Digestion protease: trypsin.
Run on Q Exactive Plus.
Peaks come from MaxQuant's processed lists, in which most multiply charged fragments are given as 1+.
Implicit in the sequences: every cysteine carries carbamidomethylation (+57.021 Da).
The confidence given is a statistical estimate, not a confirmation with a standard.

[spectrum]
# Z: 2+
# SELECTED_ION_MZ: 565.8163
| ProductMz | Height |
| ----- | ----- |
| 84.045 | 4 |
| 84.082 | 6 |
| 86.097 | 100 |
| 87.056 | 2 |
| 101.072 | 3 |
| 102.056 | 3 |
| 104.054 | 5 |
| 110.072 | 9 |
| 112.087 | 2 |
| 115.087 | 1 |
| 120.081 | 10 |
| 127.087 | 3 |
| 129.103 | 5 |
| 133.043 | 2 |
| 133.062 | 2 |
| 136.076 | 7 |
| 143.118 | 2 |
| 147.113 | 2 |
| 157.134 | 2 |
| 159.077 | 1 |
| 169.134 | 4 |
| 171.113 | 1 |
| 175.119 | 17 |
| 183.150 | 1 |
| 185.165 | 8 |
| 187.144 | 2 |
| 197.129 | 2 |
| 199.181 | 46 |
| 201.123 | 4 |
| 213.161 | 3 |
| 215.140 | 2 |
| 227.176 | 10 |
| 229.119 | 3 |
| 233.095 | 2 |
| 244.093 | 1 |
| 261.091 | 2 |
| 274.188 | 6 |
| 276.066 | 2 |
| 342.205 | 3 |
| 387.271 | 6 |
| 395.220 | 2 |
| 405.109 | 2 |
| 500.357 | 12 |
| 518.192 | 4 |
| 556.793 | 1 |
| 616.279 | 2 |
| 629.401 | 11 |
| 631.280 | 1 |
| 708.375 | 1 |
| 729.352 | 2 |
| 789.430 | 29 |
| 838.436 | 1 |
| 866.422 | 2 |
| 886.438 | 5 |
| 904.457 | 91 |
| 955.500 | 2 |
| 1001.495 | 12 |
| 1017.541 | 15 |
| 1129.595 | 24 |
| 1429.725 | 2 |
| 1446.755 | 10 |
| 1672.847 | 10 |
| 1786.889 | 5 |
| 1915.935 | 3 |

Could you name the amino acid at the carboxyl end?
Arginine (R).

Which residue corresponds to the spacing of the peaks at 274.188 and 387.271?
The gap equals 113.083 and corresponds to leucine or isoleucine (L/I), which has a residue mass of 113.084.

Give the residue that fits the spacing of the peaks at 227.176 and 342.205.
The gap is 115.029, which matches aspartate (D), residue mass 115.027.

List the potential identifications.
LLDCELIVR - 0.99

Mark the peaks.
175.119  y1
274.188  y2
387.271  y3
500.357  y4
629.401  y5
789.430  y6
395.220  y6^2+
904.457  y7
1017.541  y8
227.176  b2
342.205  b3
631.280  b5
199.181  a2
185.165  internal IV-CO
201.123  internal LD-CO
213.161  internal IV
229.119  internal LD
276.066  internal DC
405.109  internal DCE
518.192  internal LDCE
84.045  E-H2O immonium
86.097  L/I immonium
102.056  E immonium
112.087  R-NH3 immonium
133.043  C(cam) immonium

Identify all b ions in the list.
b2, b3 and b5.

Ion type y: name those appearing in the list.
y1, y2, y3, y4, y5, y6, y7 and y8.

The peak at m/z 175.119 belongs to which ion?
m/z 175.119 represents y1, namely the last residue (R), charge 1+.

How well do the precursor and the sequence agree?
Calculation gives m/z 565.8155, hence an error of +1.3 ppm.